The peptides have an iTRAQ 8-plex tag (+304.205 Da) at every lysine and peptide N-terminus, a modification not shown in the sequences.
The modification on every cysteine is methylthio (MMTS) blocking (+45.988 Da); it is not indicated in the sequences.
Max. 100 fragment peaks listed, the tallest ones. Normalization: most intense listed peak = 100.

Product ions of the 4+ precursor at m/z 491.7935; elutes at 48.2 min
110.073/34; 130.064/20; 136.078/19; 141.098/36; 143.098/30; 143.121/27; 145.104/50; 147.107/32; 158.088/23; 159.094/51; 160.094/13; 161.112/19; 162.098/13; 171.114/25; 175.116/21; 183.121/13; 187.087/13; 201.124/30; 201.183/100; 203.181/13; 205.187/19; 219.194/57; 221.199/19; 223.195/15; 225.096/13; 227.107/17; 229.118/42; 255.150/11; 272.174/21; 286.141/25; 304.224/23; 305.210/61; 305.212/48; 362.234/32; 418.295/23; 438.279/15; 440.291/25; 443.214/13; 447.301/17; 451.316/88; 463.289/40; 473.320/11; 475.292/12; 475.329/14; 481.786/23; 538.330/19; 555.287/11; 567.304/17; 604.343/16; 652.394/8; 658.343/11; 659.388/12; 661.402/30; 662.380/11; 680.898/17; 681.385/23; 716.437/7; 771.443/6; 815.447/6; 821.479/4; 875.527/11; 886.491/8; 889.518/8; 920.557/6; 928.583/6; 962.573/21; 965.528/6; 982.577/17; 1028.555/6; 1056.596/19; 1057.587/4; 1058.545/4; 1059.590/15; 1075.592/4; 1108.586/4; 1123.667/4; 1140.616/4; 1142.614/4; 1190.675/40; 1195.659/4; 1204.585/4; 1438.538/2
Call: WIGLDLSNGKPR
ID confidence: secure, 99%
Formula: C75[13C]14H146N24[15N]2O23 | Calculated monoisotopic mass: 1963.1465 Da | Precursor error: -0.8 ppm | Backbone bonds with an ion: 8 of 11
Fragment ions:
159.094: imm. W
175.116: y1+
272.174: y2+
305.212: intact tag
438.279: y5++
463.289: a1+
481.786: y6++
538.330: y7++
652.394: y9++
661.402: b3+
680.898: y10++
875.527: y5+
889.518: b5+
962.573: y6+
1190.675: y8+

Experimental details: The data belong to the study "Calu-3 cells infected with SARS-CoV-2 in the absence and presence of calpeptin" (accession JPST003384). Material from Homo sapiens was analysed. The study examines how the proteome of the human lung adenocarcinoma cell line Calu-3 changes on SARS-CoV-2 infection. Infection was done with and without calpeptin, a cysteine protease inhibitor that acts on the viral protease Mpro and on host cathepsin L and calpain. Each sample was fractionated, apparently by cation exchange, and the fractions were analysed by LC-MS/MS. Enzymatic digestion was performed using trypsin. For these measurements the instrument was TripleTOF 5600.